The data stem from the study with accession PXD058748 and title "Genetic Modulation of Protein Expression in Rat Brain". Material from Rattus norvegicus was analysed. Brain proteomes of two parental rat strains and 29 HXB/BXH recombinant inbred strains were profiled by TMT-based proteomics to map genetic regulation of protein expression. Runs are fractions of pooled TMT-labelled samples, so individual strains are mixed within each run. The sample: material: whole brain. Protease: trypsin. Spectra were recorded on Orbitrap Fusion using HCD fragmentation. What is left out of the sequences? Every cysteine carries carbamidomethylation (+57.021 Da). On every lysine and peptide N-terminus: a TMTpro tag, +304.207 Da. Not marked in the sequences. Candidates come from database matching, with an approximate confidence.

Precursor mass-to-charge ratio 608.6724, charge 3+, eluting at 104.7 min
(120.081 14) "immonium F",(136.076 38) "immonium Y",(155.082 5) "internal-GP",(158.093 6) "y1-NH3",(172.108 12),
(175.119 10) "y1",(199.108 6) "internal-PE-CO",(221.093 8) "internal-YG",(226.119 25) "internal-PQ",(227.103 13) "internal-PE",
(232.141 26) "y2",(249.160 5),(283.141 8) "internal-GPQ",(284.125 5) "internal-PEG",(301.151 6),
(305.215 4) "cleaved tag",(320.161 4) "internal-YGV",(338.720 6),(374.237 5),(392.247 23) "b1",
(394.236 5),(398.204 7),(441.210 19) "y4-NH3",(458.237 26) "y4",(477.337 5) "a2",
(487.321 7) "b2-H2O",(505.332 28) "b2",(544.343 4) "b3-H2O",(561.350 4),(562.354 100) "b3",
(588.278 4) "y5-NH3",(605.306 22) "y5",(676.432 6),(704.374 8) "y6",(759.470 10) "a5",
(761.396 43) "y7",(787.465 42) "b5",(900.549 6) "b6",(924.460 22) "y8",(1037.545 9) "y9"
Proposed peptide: SLGPQLYGVFPEGR
Estimated probability: 0.99
Mass error: +2.8 ppm
Explained intensity: 91%
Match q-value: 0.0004
Residues the ladder does not order: P4-Q5, P11-E12